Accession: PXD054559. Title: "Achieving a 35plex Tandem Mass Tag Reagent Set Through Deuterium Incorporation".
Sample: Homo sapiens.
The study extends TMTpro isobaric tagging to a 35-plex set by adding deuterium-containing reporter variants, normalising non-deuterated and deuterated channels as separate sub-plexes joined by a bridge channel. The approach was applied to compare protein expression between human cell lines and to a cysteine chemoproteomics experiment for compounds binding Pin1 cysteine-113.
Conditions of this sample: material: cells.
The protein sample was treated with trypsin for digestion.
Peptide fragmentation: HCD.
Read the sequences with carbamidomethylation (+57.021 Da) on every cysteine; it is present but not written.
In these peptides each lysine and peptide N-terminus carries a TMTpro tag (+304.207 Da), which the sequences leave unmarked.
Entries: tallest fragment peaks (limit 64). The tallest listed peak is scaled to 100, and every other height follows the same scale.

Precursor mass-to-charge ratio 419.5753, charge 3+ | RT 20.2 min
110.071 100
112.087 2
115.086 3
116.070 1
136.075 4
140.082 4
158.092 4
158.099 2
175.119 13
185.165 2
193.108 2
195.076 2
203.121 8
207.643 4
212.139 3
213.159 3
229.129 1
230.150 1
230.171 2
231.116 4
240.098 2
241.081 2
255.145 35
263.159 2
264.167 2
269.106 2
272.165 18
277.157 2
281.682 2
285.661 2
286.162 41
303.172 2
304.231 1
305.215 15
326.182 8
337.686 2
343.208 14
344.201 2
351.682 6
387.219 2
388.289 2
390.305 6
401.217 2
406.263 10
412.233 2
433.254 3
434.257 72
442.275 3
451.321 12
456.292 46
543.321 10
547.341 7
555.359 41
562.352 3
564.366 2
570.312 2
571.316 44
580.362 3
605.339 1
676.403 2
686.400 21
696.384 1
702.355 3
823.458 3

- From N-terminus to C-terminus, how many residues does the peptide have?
  Residue count: 8.

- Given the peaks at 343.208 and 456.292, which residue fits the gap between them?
  The gap equals 113.084 and corresponds to leucine or isoleucine (L/I), which has a residue mass of 113.084.

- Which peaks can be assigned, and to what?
  175.119,y1+ +R
343.208,y3+ +AP
456.292,y4+ +L
555.359,y5+ +V
686.400,y6+ +M
823.458,y7+ +H
412.233,y7++
434.257,b1+ +E
571.316,b2+ +H
286.162,b2++
702.355,b3+ +M
351.682,b3++
401.217,b4++ +V
158.092,y1-NH3+
255.145,y2-NH3+
326.182,y3-NH3+
277.157,b2-H2O++
406.263,a1+
543.321,a2+
185.165,int(VL-CO)
203.121,int(MV-CO)
213.159,int(VL)
231.116,int(MV)
269.106,int(HM)
344.201,int(MVL)
110.071,Imm-H
112.087,Imm-R-NH3
305.215,whole tag

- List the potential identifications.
  #1 EHMVLAPR [confident, 99%]